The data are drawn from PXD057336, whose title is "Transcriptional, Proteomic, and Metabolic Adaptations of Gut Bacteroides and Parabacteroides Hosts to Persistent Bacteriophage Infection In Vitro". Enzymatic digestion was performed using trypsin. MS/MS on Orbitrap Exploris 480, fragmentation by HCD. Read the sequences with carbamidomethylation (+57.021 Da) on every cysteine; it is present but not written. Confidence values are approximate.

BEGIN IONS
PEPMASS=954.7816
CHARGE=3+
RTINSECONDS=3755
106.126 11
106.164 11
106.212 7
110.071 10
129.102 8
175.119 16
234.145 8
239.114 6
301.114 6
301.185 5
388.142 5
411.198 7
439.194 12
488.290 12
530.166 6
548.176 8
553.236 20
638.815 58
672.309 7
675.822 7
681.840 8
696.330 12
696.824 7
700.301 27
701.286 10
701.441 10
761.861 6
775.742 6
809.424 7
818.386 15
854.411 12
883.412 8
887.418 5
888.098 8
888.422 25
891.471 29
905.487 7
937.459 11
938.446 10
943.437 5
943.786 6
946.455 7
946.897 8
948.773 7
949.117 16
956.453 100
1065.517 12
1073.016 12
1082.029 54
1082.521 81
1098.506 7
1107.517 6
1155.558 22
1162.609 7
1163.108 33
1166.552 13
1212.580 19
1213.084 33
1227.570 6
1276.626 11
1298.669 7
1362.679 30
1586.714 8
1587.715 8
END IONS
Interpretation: AETHNFPTTVEPFN[Deamidated]GASTGTGGEIRDR
P(correct): 0.90
Other candidates: none
Monoisotopic mass: 2861.3216 Da
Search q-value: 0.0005
Neutral mass: 2861.323 Da
Order taken from the database: A1-T3, P7-E11, P12-F13, G15-D26
Marked peaks: 638.815 y13²⁺; 1082.029 y21²⁺; 1213.084 y23²⁺ iso1; 700.301 b6; 1155.558 y22²⁺; 553.236 b5; 1212.580 y23²⁺; 949.117 p-NH3³⁺; 175.119 y1; 818.386 y16²⁺; 696.330 y14²⁺; 854.411 y24³⁺; 439.194 b4; 1073.016 y21-H2O²⁺; 1276.626 y13; 110.071 H immonium; 1587.715 b14 iso1; 1586.714 b14; 672.309 a6; 948.773 p-H2O³⁺; 411.198 a4; 1227.570 b11